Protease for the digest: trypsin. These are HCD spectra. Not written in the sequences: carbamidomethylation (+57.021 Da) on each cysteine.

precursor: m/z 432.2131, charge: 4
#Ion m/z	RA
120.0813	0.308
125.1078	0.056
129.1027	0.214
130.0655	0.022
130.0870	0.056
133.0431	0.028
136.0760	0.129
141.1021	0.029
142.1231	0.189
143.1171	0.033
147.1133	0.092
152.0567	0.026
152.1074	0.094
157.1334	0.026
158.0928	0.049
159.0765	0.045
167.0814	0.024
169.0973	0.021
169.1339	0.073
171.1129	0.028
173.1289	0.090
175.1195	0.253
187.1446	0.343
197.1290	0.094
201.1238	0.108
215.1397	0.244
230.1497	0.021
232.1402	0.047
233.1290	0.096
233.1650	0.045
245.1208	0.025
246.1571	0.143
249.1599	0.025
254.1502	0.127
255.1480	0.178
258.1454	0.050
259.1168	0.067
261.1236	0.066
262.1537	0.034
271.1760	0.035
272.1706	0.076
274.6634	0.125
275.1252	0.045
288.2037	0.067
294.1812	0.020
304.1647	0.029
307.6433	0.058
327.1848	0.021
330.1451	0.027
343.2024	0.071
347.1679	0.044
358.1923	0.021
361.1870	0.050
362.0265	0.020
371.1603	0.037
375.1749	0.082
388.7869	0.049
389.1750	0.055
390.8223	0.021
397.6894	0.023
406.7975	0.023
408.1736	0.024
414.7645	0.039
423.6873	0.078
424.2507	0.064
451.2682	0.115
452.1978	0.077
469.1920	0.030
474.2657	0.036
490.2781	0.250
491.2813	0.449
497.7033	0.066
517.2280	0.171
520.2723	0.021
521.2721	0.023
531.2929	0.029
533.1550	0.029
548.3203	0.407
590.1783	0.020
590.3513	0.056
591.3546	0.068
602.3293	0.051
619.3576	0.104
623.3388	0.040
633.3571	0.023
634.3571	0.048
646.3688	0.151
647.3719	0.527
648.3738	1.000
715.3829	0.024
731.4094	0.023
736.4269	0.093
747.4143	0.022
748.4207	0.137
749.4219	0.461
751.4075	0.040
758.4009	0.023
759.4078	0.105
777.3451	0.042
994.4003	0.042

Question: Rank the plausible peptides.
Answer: HHNQPYCGIAPYIR
Certainty: 99%
Competing matches: -

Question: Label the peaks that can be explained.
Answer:
m/z 133.0431: Imm-C(cam)
m/z 136.0760: Imm-Y
m/z 158.0928: y1-17
m/z 175.1195: y1
m/z 259.1168: b4^2+
m/z 271.1760: y2-17
m/z 274.6634: y4^2+
m/z 275.1252: b2
m/z 288.2037: y2
m/z 307.6433: b5^2+
m/z 371.1603: b3-18
m/z 451.2682: y3
m/z 469.1920: b7^2+
m/z 497.7033: b8^2+
m/z 517.2280: b4
m/z 531.2929: y4-17
m/z 548.3203: y4
m/z 602.3293: y5-17
m/z 619.3576: y5
m/z 777.3451: b6
m/z 994.4003: b8

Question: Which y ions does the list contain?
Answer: y1, y2, y3, y4 and y5.